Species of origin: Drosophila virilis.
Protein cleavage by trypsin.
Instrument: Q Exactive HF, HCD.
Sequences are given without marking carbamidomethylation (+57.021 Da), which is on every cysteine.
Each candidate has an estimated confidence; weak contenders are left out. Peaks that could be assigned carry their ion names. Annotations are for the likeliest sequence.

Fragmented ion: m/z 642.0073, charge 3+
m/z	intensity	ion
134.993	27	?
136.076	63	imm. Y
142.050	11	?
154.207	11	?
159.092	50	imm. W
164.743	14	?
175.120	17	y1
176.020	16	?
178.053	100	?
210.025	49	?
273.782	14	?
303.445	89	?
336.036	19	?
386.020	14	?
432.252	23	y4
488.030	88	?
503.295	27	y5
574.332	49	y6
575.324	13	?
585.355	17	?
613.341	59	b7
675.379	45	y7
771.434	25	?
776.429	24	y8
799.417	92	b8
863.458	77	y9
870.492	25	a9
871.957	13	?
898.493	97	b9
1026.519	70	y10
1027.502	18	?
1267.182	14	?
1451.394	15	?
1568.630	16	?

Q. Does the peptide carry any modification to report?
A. No, nothing to report.

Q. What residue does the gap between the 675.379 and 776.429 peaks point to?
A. For a gap of 101.050, the match is threonine (T), with residue mass 101.048.

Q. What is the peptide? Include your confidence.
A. RTVAGGAWVYSTTAAASVR
Certainty: very high, 99%